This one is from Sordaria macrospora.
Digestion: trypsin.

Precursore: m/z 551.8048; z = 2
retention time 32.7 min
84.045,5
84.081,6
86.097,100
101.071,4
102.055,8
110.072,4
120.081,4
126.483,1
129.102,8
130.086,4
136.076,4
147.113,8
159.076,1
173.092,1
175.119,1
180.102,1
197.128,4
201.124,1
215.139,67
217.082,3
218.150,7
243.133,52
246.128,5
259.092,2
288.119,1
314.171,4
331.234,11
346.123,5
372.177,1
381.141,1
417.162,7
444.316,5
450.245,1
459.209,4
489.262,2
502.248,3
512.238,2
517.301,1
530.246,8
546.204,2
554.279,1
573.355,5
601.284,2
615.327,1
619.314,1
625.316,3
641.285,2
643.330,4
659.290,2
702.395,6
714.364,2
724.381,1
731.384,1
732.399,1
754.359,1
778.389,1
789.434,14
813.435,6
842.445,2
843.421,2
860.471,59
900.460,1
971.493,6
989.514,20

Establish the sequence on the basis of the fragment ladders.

A neutral mass of 1101.595 Da follows from the precursor at m/z 551.8048 with charge 2+.

With water plus a proton (19.018) as the starting point, the y ladder from the C-terminus reads:
y1 147.113: +128.095 = K
y2 218.150: +71.037 = A
y3 331.234: +113.084 = L/I
y4 444.316: +113.082 = L/I
y5 573.355: +129.039 = E
y7 789.434: +216.079 = a gap consistent with D + T, or E + S
y8 860.471: +71.037 = A
y9 989.514: +129.043 = E
Last y -> MH+ (whole peptide): 113.09 = L/I

b series, read from the N-terminus, beginning at a proton (1.007):
b2 243.133: +242.126 = a gap consistent with E + L/I, or K + N
b3 314.171: +71.038 = A
b5 530.246: +216.075 = a gap consistent with D + T, or E + S
b6 659.290: +129.044 = E

Putting the steps together: LEA(216.075 Da)ELLAK. This is not a full sequence. L is written for L/I.

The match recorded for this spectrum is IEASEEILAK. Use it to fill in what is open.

SE accounts for the 216.075 gap (calc. 216.075).
The whole peptide comes to 1101.592 Da, against 1101.595 measured.

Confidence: very high, 99%
Fragment matches:
y1: 147.113
y2: 218.150
y3: 331.234
y4: 444.316
y5: 573.355
y7: 789.434
y8: 860.471
y9: 989.514
b2: 243.133
b3: 314.171
b5: 530.246
b6: 659.290
y1-H2O: 129.102
y1-NH3: 130.086
y2-NH3: 201.124
b5-H2O: 512.238
b7-H2O: 754.359
a2: 215.139
a5: 502.248
int(AS): 159.076
int(SE): 217.082
int(EE): 259.092
int(EAS): 288.119
int(SEE): 346.123
int(EEI): 372.177
int(EASE): 417.162
int(SEEI): 459.209
E-H2O immonium: 84.045
K-NH3 immonium: 84.081
L/I immonium: 86.097
E immonium: 102.055